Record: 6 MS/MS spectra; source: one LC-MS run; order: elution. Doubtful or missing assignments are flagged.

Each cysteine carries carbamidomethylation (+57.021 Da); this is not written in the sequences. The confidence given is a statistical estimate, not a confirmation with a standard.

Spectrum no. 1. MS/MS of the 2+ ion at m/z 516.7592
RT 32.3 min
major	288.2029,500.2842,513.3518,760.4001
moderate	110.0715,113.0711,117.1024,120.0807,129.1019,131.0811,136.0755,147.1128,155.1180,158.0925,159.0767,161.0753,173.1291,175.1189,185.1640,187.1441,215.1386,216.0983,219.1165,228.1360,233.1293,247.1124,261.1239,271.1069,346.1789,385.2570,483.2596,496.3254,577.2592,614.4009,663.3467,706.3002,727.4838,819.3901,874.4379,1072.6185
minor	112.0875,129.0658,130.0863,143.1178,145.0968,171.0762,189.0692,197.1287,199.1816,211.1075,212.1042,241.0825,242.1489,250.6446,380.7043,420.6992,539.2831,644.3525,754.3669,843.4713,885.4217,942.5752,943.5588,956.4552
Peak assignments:
y1 +R	175.1189
y4 +VEP	500.2842
y4²⁺	250.6446
y5 +Y	663.3467
y6 +P	760.4001
y6²⁺	380.7043
y7 +N	874.4379
b2 +AS	159.0767
y1-NH3	158.0925
y4-NH3	483.2596
a2	131.0811
immonium R-NH3	112.0875
immonium Y	136.0755
Candidate peptides:
1. ASNPYVEPR (confidence 98%)
Monoisotopic mass: 1031.5036 Da; Matched intensity: 33%; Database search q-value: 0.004; Residues whose order the peaks leave open: A1-S2, V6-P8

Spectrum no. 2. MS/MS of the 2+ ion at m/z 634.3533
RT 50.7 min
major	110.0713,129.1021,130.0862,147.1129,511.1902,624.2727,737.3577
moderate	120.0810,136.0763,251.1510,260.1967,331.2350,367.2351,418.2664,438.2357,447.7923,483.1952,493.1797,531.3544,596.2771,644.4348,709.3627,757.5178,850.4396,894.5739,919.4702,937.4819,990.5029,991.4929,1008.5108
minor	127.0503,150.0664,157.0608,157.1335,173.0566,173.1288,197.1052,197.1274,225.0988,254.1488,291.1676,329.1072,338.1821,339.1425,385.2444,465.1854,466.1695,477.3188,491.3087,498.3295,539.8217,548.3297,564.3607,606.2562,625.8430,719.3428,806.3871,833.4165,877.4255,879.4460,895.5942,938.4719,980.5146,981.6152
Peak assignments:
y1 +K	147.1129
y2 +L	260.1967
y3 +A	331.2350
y4 +S	418.2664
y5 +L	531.3544
y6 +L	644.4348
y7 +I	757.5178
y8 +H	894.5739
y8²⁺	447.7923
y9 +S	981.6152
y9²⁺	491.3087
y10²⁺ +N	548.3297
b2 +GN[Deamidated]	173.0566
b5 +NSH	511.1902
b6 +I	624.2727
b7 +L	737.3577
b8 +L	850.4396
b9 +S	937.4819
b10 +A	1008.5108
y1-H2O	129.1021
y1-NH3	130.0862
y10-NH3²⁺	539.8217
b5-H2O	493.1797
b7-H2O	719.3428
b8-NH3	833.4165
b9-H2O	919.4702
b10-H2O	990.5029
b10-NH3	991.4929
a5	483.1952
a6	596.2771
a7	709.3627
a10	980.5146
precursor-NH3²⁺	625.8430
int(SH-CO)	197.1052
int(SH)	225.0988
int(HI)	251.1510
int(SHI)	338.1821
int(NSH)	339.1425
int(LLSA)	385.2444
int(HILL)	477.3188
immonium H	110.0713
Candidate peptides:
1. GN[Deamidated]NSHILLSALK (confidence 98%)
Monoisotopic mass: 1266.6932 Da; Matched intensity: 84%; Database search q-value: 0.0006; Residues whose order the peaks leave open: G1-N2

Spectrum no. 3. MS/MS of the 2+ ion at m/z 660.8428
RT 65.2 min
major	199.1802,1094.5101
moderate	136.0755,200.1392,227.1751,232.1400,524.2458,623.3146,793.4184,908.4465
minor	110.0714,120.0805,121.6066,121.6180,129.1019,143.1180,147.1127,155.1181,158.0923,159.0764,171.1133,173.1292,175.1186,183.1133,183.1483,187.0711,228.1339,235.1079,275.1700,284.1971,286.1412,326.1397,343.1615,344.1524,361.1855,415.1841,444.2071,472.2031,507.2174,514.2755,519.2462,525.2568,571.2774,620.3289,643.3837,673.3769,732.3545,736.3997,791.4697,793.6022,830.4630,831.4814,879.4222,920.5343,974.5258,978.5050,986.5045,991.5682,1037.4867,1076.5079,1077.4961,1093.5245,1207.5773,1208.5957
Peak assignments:
y1 +R	175.1186
y2 +G	232.1400
y3 +E	361.1855
y4 +Y	524.2458
y5 +V	623.3146
y6 +L	736.3997
y7 +G	793.4184
y8 +D	908.4465
y9 +E	1037.4867
y9²⁺	519.2462
y10 +G	1094.5101
b2 +LI	227.1751
b3 +G	284.1971
y1-NH3	158.0923
y3-NH3	344.1524
y4-NH3	507.2174
y10-H2O	1076.5079
a2	199.1802
int(IG-CO)	143.1180
int(GE-CO)	159.0764
int(IG)	171.1133
int(GE)	187.0711
int(DGL)	286.1412
int(IGED)	415.1841
immonium Y	136.0755
Candidate peptides:
1. LIGEDGLVYEGR (confidence 99%)
Monoisotopic mass: 1319.6721 Da; Matched intensity: 73%; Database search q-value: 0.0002; Residues whose order the peaks leave open: none

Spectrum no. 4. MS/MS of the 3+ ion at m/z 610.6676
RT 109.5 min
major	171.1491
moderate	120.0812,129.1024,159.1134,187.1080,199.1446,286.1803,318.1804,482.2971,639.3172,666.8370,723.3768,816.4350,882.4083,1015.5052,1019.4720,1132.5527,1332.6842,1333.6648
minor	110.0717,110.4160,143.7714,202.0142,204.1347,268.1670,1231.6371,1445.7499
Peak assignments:
y2 +GK	204.1347
y3 +N	318.1804
y7	882.4083
y8 +H	1019.4720
y9 +L	1132.5527
y10 +V	1231.6371
y11 +T	1332.6842
y11²⁺	666.8370
y12 +L	1445.7499
y12²⁺	723.3768
y14²⁺ +SV	816.4350
b2 +VV	199.1446
b3 +S	286.1803
y1-H2O	129.1024
y2-NH3	187.1080
b3-H2O	268.1670
a2	171.1491
immonium H	110.0717
Candidate peptides:
1. VVSVLTVLHQDWLNGK with a sodium ion in place of a proton (+21.982 Da); the site is not settled (confidence 90%)

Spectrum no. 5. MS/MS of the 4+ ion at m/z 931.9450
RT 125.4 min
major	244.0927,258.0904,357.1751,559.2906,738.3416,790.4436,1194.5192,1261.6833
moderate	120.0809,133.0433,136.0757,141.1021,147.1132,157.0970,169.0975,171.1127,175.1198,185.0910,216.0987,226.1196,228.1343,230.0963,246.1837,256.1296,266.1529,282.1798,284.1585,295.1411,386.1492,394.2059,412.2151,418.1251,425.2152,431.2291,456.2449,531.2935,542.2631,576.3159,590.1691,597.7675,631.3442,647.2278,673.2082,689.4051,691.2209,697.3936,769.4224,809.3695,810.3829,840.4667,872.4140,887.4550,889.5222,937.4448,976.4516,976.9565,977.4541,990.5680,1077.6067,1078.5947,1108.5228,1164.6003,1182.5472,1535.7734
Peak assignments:
y1 +R	175.1198
y3 +YS	425.2152
y6 +PTN[Deamidated]	738.3416
y7 +A	809.3695
y8 +Q	937.4448
y10 +PC	1194.5192
y10²⁺	597.7675
b2 +NE	244.0927
b3 +L	357.1751
b4 +V	456.2449
b6 +QL	697.3936
a2	216.0987
int(PCQ)	386.1492
immonium F	120.0809
immonium C(cam)	133.0433
immonium Y	136.0757
Candidate peptides:
1. NELVQLYQVGEVRPFYYGLCTPCQAPTN[Deamidated]YSR isolated at M+1 (confidence 90%)
Monoisotopic mass: 3722.7498 Da; Matched intensity: 33%; Residues whose order the peaks leave open: N1-E2, Q5-L6, Y7-T21, P22-C23, P26-N28, Y29-S30

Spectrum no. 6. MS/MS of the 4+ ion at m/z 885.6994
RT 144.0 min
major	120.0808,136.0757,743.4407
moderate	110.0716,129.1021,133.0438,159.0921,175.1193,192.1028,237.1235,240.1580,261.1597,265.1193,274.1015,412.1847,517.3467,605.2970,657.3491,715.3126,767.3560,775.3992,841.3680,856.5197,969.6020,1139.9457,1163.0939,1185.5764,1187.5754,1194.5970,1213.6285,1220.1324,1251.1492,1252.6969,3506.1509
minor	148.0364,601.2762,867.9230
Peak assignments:
y1 +R	175.1193
y4 +TLK	517.3467
y6 +PE	743.4407
y7 +L	856.5197
y8 +L	969.6020
y20²⁺	1194.5970
y21²⁺ +L	1251.1492
b2 +YT	265.1193
y20-H2O²⁺	1185.5764
a2	237.1235
int(LF)	261.1597
int(PDQDKM)	715.3126
immonium F	120.0808
immonium Y	136.0757
Candidate peptides:
1. YTGNASALFILPDQDKMEEVEAM[Oxidation]LLPETLKR isolated at M+1 (confidence 45%)
2. YTGNASALFILPDQDKM[Oxidation]EEVEAMLLPETLKR isolated at M+1 (confidence 35%)
3. YTGN[Deamidated]ASALFILPDQDKM[Oxidation]EEVEAMLLPETLKR (confidence 5%)

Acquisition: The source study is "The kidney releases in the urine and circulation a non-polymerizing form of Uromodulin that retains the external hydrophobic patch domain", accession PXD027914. Organism(s): Homo sapiens. Immunoprecipitation with anti-THP+EHP antibody; urea denaturation, TCEP reduction, chloroacetamide alkylation, PNGase F deglycosylation, trypsin/LysC or chymotrypsin digestion, C18 cleanup; Orbitrap Fusion Lumos (CID or EThcD) or Exploris 480 with FAIMS. Sample details: material: urine; method: Orbitrap Exploris 480, FAIMS 3 compensation voltages, 180 min gradient. Protease used: trypsin. Fragmentation mode: HCD.